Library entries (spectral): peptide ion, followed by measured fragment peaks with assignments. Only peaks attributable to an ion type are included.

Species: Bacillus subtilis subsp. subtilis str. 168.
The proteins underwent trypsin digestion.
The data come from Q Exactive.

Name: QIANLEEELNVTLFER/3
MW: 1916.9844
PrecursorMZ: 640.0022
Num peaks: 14
101.072 17 a(1)
102.056 40 imm. E
120.081 100 imm. F
175.119 33 y(1)
327.202 14 int(LNV)
427.222 16 b(4)
451.231 18 y(3)
523.294 8 b(5)-NH3
540.307 12 b(5)
665.363 56 y(5)
764.419 19 y(6)
798.394 9 b(7)
878.466 28 y(7)
927.449 9 b(8)
How sure: 99%

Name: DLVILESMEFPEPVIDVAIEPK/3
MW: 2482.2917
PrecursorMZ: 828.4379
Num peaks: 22
120.081 78 imm. F
129.102 11 y(1)-H2O
169.134 42 int(PV-CO)
197.130 36 int(PV)
199.108 24 int(PE-CO)
201.123 61 a(2)
227.103 34 int(PE)
229.119 100 b(2)
244.166 35 y(2)
310.214 11 int(PVI)
328.187 64 b(3)
348.123 8 int(ESM)
355.200 14 y(3)-H2O
373.208 7 y(3)
374.173 7 int(EFP)
441.271 25 b(4)
554.356 9 b(5)
595.349 7 int(PVIDVA)
771.428 17 y(7)
884.502 27 y(8)
1080.625 65 y(10)
1306.726 57 y(12)
How sure: 99%

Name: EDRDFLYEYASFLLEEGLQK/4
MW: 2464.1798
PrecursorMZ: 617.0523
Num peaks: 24
102.055 12 a(1)
120.081 74 imm. F
129.102 3 y(1)-H2O
130.087 3 y(1)-NH3
136.076 100 imm. Y
147.113 3 y(1)
207.112 8 int(YA-CO)
235.107 6 int(YA)
242.148 3 int(LQ)
243.134 3 int(LE)
257.160 10 y(2)-H2O
258.145 10 y(2)-NH3
275.171 6 y(2)
293.113 8 int(YE)
445.275 12 y(4)
574.320 16 y(5)
663.269 7 b(5)
685.353 4 y(6)-H2O
703.363 25 y(6)
776.352 19 b(6)
816.445 21 y(7)
939.419 7 b(7)
1068.465 23 b(8)
1371.580 7 b(11)-H2O
How sure: 99%